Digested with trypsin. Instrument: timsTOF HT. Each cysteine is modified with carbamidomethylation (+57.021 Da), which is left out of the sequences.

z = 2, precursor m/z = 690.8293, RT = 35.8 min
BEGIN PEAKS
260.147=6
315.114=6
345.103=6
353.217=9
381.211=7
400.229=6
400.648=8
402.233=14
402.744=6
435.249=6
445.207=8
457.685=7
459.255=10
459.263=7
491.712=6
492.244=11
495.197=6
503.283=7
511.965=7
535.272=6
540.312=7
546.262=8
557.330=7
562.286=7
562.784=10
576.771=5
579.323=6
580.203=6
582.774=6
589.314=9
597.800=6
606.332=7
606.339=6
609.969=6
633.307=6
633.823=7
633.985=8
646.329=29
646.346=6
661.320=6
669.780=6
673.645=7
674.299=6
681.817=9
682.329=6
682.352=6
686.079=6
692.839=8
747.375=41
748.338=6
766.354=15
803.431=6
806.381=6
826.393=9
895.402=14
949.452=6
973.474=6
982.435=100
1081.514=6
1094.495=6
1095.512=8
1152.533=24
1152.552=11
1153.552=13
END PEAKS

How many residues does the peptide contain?
Peptide length = 13 residues.

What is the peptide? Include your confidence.
1. EVGISECFGPGTK (very strong)

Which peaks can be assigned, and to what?
402.233: y4, 459.255: y5, 606.332: y6, 766.354: y7, 895.402: y8, 982.435: y9, 491.712: y9^2+, 1095.512: y10, 1152.533: y11, 576.771: y11^2+, 748.338: y7-H2O, 381.211: b4-H2O, 681.817: precursor-H2O^2+

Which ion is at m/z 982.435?
The signal at m/z 982.435 corresponds to y9, namely the last 9 residues (SECFGPGTK), charge 1+.